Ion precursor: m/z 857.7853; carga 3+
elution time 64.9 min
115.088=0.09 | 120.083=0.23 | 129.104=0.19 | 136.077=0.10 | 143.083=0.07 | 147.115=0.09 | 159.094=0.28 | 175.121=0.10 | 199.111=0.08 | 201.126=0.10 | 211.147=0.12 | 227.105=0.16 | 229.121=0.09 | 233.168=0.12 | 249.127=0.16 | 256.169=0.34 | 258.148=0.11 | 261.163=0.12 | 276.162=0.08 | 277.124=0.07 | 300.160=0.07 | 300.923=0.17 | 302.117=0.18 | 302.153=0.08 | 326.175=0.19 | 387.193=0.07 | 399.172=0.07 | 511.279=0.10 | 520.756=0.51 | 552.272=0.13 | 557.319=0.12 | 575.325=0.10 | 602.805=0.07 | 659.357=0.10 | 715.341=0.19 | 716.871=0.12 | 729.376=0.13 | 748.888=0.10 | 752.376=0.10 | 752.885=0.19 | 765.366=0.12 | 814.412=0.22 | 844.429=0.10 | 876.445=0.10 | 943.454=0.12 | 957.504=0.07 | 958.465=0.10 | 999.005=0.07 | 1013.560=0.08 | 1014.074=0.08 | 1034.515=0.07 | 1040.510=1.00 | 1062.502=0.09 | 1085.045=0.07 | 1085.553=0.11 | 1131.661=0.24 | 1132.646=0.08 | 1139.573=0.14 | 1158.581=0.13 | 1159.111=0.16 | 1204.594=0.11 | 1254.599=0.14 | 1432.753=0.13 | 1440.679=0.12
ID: AAIFTALSDKIWDVPEVYFEEK - firm, 99%
Calculated monoisotopic mass: 2570.2945 Da
Matched intensity: 74%
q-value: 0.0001
Precursor neutral mass: 2570.334 Da
Residues whose order the peaks leave open: L7-I11, F19-E20
Assigned peaks:
115.088=0.09 = a2 | 120.083=0.23 = imm F | 129.104=0.19 = y1-H2O | 136.077=0.10 = imm Y | 143.083=0.07 = b2 | 147.115=0.09 = y1 | 159.094=0.28 = imm W | 175.121=0.10 = none | 199.111=0.08 = internal PE-CO | 201.126=0.10 = internal LS | 211.147=0.12 = none | 227.105=0.16 = internal PE | 229.121=0.09 = internal EV | 233.168=0.12 = internal IF-CO | 249.127=0.16 = internal FT | 256.169=0.34 = b3 | 258.148=0.11 = y2-H2O | 261.163=0.12 = internal IF | 276.162=0.08 = y2 | 277.124=0.07 = none | 300.160=0.07 = none | 300.923=0.17 = none | 302.117=0.18 = internal WD | 302.153=0.08 = none | 326.175=0.19 = internal VPE | 387.193=0.07 = y3-H2O | 399.172=0.07 = none | 511.279=0.10 = none | 520.756=0.51 = y8++ | 552.272=0.13 = y4 | 557.319=0.12 = b11-H2O++ | 575.325=0.10 = b6 | 602.805=0.07 = none | 659.357=0.10 = b12++ | 715.341=0.19 = y5 | 716.871=0.12 = b13++ | 729.376=0.13 = none | 748.888=0.10 = none | 752.376=0.10 = none | 752.885=0.19 = none | 765.366=0.12 = none | 814.412=0.22 = y6 | 844.429=0.10 = none | 876.445=0.10 = none | 943.454=0.12 = y7 | 957.504=0.07 = none | 958.465=0.10 = none | 999.005=0.07 = y16++ | 1013.560=0.08 = none | 1014.074=0.08 = none | 1034.515=0.07 = y17++ | 1040.510=1.00 = y8 | 1062.502=0.09 = none | 1085.045=0.07 = y18++ | 1085.553=0.11 = y18++ isotope | 1131.661=0.24 = b11 | 1132.646=0.08 = none | 1139.573=0.14 = y9 | 1158.581=0.13 = y19++ | 1159.111=0.16 = none | 1204.594=0.11 = b21-NH3++ | 1254.599=0.14 = y10 | 1432.753=0.13 = b13 | 1440.679=0.12 = y11

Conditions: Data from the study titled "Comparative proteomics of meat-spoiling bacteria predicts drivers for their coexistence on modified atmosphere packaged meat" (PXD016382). Conditions of this sample: material: bacterial cells; medium: meat simulation medium; time: exponential growth phase. For digestion, trypsin was used. Tandem mass spectra were obtained on Q Exactive HF-X by means of HCD fragmentation.